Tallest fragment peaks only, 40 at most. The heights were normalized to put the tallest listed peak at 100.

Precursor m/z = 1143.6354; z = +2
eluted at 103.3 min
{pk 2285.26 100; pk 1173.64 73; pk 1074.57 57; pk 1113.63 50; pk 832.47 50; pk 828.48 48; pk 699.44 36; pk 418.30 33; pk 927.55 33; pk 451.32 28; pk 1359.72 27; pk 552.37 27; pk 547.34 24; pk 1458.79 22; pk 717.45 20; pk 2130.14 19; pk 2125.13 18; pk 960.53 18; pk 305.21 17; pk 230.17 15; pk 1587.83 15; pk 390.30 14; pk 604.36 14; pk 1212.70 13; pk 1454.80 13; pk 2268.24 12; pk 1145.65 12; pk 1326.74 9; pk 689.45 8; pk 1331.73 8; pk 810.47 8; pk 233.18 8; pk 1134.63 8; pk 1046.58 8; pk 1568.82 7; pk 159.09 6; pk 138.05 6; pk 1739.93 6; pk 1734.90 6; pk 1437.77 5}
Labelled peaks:
| m/z | ion |
|---|---|
| 159.09 | immonium W |
| 305.21 | intact tag |
| 390.30 | a1+ |
| 418.30 | b1+ |
| 451.32 | y1+ |
| 547.34 | b2+ |
| 552.37 | y2+ |
| 604.36 | b3+ |
| 689.45 | a4+ |
| 699.44 | y3+ |
| 717.45 | b4+ |
| 810.47 | y4-H2O+ |
| 828.48 | y4+ |
| 832.47 | b5+ |
| 927.55 | y5+ |
| 960.53 | b6+ |
| 1046.58 | a7+ |
| 1074.57 | b7+ |
| 1113.63 | y6+ |
| 1134.63 | parent-H2O++ |
| 1145.65 | a8+ |
| 1173.64 | b8+ |
| 1212.70 | y7+ |
| 1326.74 | y8+ |
| 1331.73 | a9+ |
| 1359.72 | b9+ |
| 1437.77 | y9-NH3+ |
| 1454.80 | y9+ |
| 1458.79 | b10+ |
| 1587.83 | b11+ |
| 1734.90 | b12+ |
| 1739.93 | y12+ |
Leading candidate: (+304.21)-IEGLDQNVWVEFTK(+304.21)
Probability: 99%
Calculated mass: 2285.2553 Da
Mass error: +0.4 ppm
Explained intensity: 79%
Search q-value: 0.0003
Order taken from the database: none

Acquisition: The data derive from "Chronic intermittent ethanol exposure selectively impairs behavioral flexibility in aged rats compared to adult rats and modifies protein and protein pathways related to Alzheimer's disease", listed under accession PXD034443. The sample is from Rattus norvegicus. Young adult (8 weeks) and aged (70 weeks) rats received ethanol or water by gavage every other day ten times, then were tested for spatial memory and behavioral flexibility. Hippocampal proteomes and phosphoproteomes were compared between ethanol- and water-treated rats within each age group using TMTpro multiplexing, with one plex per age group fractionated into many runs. Sample conditions: material: hippocampus; time: young adult (8 weeks old at start); tmt mix: ethanol gavage and water gavage rats; fraction: 4. Proteolysis: trypsin. Analysis was carried out on Q Exactive HF.